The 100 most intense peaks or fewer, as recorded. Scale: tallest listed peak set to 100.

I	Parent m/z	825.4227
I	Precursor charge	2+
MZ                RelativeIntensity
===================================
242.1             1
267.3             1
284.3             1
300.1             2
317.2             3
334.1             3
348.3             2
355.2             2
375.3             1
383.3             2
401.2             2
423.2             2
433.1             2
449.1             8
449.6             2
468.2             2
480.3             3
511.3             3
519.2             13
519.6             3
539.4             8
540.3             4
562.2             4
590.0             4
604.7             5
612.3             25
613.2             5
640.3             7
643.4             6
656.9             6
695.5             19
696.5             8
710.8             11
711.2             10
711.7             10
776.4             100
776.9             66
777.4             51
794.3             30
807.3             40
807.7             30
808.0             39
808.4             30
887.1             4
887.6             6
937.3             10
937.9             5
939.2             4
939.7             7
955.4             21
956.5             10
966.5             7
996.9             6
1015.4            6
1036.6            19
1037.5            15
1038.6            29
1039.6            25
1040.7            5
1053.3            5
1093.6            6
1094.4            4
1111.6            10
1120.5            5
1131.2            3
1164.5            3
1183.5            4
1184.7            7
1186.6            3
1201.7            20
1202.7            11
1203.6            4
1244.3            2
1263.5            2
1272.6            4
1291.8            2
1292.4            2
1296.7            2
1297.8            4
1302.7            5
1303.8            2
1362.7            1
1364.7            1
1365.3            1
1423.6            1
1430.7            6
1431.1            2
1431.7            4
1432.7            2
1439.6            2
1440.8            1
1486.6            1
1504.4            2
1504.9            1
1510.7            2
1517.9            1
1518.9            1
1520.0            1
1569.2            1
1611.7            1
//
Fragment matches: 355.2 -> b3 | 449.1 -> y4 | 468.2 -> b4 | 511.3 -> a5 | 539.4 -> b5 | 540.3 -> b5 M+1 | 612.3 -> y5 | 613.2 -> y5 M+1 | 695.5 -> b7 | 696.5 -> b7 M+1 | 711.2 -> y6 | 937.3 -> y8-H2O | 955.4 -> y8 | 956.5 -> y8 M+1 | 1038.6 -> b10 | 1093.6 -> y10-H2O | 1111.6 -> y10 | 1164.5 -> y11-H2O | 1184.7 -> b11-NH3 | 1201.7 -> b11 | 1202.7 -> b11 M+1 | 1302.7 -> b12 | 1303.8 -> b12 M+1 | 1430.7 -> b13
Peptide matches:
1) LLQLAGVEDVYTQSN (99%)
PTMs: none | Molecular formula: C72H116N18O26 | Calculated mass: 1648.8308 Da | Error: +0.0 ppm | Source protein: Small ribosomal subunit protein uS5 (RPS2, P25443) | Position in protein: 187-201 | Measured neutral mass: 1648.831 Da | Cleavage: one end was not made by the enzyme

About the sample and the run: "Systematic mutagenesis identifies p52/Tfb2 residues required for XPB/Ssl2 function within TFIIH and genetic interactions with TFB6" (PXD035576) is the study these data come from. The material is from Saccharomyces cerevisiae. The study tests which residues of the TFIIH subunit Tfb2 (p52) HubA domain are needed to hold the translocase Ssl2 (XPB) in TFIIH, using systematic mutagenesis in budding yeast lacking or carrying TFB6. Proteolysis was carried out with trypsin. Recorded on Orbitrap Eclipse. Fragment m/z values are accurate only to about 0.5.